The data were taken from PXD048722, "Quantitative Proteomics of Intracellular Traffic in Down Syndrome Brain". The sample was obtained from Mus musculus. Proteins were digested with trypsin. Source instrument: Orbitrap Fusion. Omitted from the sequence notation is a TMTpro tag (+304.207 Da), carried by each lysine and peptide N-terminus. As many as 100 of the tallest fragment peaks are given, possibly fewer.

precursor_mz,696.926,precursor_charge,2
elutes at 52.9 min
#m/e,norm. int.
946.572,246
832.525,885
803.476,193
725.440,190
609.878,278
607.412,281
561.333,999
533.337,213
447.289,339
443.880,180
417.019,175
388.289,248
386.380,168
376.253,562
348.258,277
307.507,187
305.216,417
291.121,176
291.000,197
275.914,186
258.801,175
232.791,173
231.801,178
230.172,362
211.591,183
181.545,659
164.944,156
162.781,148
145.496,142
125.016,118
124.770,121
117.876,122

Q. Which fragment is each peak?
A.
m/z 305.216: cleaved tag
m/z 348.258: a1+
m/z 376.253: b1+
m/z 447.289: b2+
m/z 533.337: a3+
m/z 561.333: b3+
m/z 607.412: y3+
m/z 609.878: b6++
m/z 832.525: y5+
m/z 946.572: y6+

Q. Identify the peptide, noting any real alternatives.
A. AANPQKVG 99%

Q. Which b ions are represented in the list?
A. b1, b2, b3 and b6.

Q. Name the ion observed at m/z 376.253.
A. The identity of the m/z 376.253 peak is b1+: the first residue (A), charge 1+.